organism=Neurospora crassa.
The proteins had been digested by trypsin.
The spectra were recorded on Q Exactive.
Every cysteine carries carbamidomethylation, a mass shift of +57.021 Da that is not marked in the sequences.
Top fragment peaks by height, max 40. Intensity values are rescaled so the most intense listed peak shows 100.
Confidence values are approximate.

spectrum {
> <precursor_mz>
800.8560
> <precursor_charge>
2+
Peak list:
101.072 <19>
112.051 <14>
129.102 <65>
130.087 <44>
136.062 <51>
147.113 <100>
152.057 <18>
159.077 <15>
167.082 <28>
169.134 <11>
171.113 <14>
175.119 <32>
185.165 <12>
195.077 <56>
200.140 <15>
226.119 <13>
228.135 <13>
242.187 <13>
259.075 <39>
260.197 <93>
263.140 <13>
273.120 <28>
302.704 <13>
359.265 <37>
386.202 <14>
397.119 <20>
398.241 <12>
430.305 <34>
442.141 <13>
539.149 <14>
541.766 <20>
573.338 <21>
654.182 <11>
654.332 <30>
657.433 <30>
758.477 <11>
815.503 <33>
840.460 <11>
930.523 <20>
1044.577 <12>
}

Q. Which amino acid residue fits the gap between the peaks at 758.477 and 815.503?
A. Observed difference: 57.026. Matching residue: glycine (G). Residue mass: 57.021.

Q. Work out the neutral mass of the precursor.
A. With 1.00728 as the proton mass, (m/z − 1.00728) × 2 = 1599.697 Da.

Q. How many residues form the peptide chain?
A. The peptide has 15 residues.

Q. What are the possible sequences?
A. QM(ox)S(ph)NNDGTGGLAVIK (99%)

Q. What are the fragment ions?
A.
101.072 → a1
129.102 → y1-H2O
130.087 → y1-NH3
147.113 → y1
159.077 → int(GT)
171.113 → int(GL)
228.135 → int(GGL)
242.187 → y2-H2O
259.075 → b2-NH3
260.197 → y2
273.120 → int(GTGG)
359.265 → y3
430.305 → y4
657.433 → y7
758.477 → y8
815.503 → y9
930.523 → y10
1044.577 → y11

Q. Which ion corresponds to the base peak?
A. It is y1 at m/z 147.113: the last residue (K), charge 1+.